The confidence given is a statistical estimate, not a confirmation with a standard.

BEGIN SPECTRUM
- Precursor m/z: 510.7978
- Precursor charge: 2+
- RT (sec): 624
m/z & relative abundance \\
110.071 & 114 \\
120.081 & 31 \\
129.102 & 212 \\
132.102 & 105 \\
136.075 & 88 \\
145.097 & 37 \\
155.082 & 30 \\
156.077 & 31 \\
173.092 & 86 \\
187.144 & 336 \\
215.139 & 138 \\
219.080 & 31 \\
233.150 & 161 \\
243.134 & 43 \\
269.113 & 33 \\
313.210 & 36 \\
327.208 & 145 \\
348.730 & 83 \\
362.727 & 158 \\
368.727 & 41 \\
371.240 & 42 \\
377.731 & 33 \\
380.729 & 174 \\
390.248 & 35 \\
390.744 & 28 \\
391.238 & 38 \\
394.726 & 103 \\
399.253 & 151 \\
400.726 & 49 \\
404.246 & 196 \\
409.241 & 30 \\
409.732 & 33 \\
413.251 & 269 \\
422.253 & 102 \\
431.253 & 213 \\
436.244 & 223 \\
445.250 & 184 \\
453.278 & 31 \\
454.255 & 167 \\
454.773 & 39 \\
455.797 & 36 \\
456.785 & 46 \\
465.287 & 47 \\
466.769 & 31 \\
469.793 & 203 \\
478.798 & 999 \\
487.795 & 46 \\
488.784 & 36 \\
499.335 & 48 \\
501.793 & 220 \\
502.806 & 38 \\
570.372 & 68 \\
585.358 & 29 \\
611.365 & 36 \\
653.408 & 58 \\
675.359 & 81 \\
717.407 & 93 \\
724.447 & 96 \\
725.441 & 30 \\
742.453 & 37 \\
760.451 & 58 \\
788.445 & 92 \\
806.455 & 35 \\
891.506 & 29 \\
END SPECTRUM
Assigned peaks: y1 (132.102); y2 (233.150); y7 (806.455); b2 (215.139); b3 (371.240); b4 (499.335); b5 (570.372); b6 (717.407); b7 (788.445); b7++ (394.726); b8++ (445.250); y7-CH4SO (742.453); b6-CH4SO (653.408); b7-CH4SO (724.447); b8-H2O++ (436.244); a2 (187.144); a7 (760.451); prec-CH4SO++ (478.798); prec-H2O++ (501.793)
Sequences that fit:
#1 TIRKAM[Oxidation]ATL	99%
Mods: oxidation on M6; Calculated monoisotopic mass: 1019.5798 Da; Intensity explained: 47%; Bonds covered: 7 of 8; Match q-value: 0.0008; Protein match: Breast cancer metastasis-suppressor 1-like protein (BRMS1L, Q5PSV4); Position in protein: 226-234; Protein's organism: Homo sapiens; Measured neutral mass: 1019.581 Da; Stretches of unproven order: T1-I2

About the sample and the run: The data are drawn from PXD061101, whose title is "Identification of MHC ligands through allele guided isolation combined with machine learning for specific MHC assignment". The sample was prepared from Homo sapiens. Undigested sample; no protease applied. The peptide ions were fragmented by HCD; the mass spectrometer was Q Exactive.